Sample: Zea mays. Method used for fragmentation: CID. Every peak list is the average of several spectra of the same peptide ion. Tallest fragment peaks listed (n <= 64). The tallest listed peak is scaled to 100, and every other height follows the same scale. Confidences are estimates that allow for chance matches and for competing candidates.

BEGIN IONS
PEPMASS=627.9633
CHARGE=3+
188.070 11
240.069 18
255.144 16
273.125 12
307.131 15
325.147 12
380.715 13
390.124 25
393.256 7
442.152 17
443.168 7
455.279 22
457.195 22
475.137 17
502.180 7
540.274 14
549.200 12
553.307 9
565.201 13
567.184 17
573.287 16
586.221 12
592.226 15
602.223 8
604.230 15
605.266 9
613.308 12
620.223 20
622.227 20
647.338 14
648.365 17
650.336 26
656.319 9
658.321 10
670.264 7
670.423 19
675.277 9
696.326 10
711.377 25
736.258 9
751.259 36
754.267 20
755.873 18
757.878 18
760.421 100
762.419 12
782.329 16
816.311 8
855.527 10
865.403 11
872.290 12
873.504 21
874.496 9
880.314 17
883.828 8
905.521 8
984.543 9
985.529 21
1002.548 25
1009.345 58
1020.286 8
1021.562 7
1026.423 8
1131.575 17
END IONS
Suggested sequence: M(+15.99)AGESGAMEEIINLLC(+57.02)K (80%); MAGESGAM(+15.99)EEIINLLC(+57.02)K (15%)
Ions assigned (top candidate): 307.13 (y2), 380.72 (y6(2+)), 390.12 (internal MEE), 549.20 (b6), 592.23 (a7), 602.22 (b7-18), 620.22 (b7), 647.34 (y5), 658.32 (y11-18(2+)), 751.26 (b8), 760.42 (y6), 816.31 (b9-64), 873.50 (y7), 874.50 (y7 M+1), 880.31 (b9), 984.54 (y8-18), 985.53 (y8-17), 1002.55 (y8), 1009.35 (b10), 1131.58 (y9)